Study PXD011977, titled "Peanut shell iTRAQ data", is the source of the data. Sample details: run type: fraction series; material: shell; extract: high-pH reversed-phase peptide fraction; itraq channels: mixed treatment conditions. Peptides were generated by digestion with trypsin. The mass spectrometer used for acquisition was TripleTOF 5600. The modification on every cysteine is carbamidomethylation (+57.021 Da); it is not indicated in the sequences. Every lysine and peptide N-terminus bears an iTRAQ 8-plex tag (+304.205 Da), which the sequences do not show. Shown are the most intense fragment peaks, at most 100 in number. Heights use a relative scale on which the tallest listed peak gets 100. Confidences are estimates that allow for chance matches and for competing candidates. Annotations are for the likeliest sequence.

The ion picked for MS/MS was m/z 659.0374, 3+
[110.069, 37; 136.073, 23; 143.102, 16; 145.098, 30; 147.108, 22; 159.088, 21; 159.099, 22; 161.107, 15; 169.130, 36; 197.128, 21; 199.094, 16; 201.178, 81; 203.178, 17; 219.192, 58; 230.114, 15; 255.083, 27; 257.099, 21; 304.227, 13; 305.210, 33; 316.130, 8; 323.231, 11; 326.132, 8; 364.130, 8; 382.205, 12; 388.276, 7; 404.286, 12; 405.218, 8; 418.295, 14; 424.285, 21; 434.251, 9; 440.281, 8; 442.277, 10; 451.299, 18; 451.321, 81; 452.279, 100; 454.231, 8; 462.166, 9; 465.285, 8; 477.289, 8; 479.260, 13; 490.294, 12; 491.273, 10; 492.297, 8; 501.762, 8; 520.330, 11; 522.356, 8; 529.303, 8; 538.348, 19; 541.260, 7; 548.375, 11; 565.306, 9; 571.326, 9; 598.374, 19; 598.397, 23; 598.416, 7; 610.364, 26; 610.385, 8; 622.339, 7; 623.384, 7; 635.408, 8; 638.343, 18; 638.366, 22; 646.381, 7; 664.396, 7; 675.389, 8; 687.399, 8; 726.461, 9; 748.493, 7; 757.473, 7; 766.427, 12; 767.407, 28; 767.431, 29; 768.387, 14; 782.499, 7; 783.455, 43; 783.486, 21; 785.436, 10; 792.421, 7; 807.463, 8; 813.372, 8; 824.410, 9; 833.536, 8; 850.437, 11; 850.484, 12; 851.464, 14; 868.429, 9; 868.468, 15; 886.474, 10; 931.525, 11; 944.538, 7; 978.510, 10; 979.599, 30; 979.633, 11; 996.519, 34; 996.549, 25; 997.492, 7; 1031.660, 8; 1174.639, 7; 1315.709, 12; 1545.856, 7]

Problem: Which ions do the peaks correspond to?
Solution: 424.285 a1 | 451.321 y1 | 452.279 b1 | 490.294 y6(2+) | 598.397 y2 | 610.364 a2 | 638.366 b2 | 726.461 y3 | 766.427 y4-NH3 | 767.407 b3 | 783.455 y4 | 850.437 b4-H2O | 868.468 b4 | 978.510 b5-H2O | 979.599 y6 | 996.519 b5 | 1174.639 b7-H2O

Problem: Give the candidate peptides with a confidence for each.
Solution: FWETQPVGQFK
ID confidence: 99%
Other candidates: -

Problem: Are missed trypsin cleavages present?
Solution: None present.

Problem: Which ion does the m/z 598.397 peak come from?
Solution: m/z 598.397 corresponds to y2, i.e. the last 2 residues (FK), charge 1+.

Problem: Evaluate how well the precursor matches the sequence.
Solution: The deviation from the calculated m/z of 659.0348 is +4.0 ppm.